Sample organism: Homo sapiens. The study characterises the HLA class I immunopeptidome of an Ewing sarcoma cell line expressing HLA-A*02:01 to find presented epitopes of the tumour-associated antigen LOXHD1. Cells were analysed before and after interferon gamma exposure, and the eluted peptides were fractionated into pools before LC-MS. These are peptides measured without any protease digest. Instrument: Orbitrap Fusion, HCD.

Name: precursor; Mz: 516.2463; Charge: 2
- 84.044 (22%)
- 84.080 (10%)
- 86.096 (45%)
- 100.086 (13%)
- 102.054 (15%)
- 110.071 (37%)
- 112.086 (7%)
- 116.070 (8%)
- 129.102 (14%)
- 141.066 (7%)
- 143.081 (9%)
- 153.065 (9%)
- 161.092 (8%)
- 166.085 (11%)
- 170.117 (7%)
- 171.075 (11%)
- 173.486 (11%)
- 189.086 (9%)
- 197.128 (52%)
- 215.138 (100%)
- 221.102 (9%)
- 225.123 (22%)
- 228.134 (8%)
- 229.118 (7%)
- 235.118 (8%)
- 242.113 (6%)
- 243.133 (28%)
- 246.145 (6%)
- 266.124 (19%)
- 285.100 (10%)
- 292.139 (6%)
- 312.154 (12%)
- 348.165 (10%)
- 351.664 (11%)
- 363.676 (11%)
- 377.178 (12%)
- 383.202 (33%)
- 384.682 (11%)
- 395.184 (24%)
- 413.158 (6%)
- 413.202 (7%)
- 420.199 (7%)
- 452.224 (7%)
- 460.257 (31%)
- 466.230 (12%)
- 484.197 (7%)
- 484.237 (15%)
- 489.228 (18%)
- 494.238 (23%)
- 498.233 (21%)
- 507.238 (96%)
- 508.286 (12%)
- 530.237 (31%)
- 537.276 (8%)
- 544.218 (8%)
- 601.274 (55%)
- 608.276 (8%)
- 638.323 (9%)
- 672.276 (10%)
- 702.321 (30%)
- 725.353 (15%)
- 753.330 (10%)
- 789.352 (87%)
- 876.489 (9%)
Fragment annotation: 246.145 is y2 +QV, 383.202 is y3 +H, 530.237 is y4 +M[+15.9949], 601.274 is y5 +A, 702.321 is y6 +T, 351.664 is y6^2+, 789.352 is y7 +S, 395.184 is y7^2+, 243.133 is b2 +EL, 228.134 is y2-H2O, 229.118 is y2-NH3, 537.276 is y5-CH4SO, 638.323 is y6-CH4SO, 725.353 is y7-CH4SO, 225.123 is b2-H2O, 312.154 is b3-H2O, 413.202 is b4-H2O, 484.237 is b5-H2O, 102.054 is a1, 215.138 is a2, 507.238 is precursor-H2O^2+, 161.092 is int. ST-CO, 171.075 is int. ST-H2O, 189.086 is int. ST, 266.124 is int. HQ, 285.100 is int. M[+15.9949]H, 413.158 is int. M[+15.9949]HQ, 484.197 is int. AM[+15.9949]HQ, 84.044 is Imm-E-H2O, 86.096 is Imm-L/I, 110.071 is Imm-H
Candidate peptides:
* ELSTAM[+15.9949]HQV, 99%
Modified residues: oxidation on M6 | Elemental formula: C42H70N12O16S | Mass error: +2.6 ppm | Intensity explained: 66% | Bonds covered: 6 of 8 | From protein: Lysine-specific demethylase hairless (HR, O43593) | Position in protein: 672-680 | Neutral mass: 1030.478 Da